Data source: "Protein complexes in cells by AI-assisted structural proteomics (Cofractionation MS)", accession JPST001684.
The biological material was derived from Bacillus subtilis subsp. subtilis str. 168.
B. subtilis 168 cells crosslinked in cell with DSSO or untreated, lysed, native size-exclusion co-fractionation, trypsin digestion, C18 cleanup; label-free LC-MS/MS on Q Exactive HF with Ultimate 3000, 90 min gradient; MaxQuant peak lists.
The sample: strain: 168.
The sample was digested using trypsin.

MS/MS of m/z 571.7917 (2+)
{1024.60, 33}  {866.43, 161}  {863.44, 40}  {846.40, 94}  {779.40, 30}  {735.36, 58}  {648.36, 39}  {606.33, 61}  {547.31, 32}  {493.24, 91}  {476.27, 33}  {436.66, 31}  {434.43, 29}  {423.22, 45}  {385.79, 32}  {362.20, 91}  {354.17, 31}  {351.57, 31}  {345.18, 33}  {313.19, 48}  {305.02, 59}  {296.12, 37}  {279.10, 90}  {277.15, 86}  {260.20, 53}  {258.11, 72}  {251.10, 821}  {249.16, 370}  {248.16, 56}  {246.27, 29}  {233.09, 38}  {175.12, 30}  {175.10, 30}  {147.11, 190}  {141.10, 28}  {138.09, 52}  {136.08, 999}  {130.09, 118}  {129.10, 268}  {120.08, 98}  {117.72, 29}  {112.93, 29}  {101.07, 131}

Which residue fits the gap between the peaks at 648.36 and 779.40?
Difference 131.04, in line with methionine (M) (residue mass 131.04).

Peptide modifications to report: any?
Nope.

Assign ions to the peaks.
- y1 +K, 147.11
- y2 +L, 260.20
- y4 +SE, 476.27
- y5 +A, 547.31
- y6 +T, 648.36
- y7 +M, 779.40
- y8 +S, 866.43
- b2 +LY, 277.15
- y1-H2O, 129.10
- y1-NH3, 130.09
- a2, 249.16
- int(YS-H2O), 233.09
- int(YS), 251.10
- immonium Y, 136.08

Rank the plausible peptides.
LYSMTASELK - firm

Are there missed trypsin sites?
No missed sites.

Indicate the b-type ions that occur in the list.
b2.

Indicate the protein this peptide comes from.
Probable flagellar hook-length control protein (fliK, P23451), residues 234 to 243.

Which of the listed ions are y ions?
y1, y2, y4, y5, y6, y7 and y8.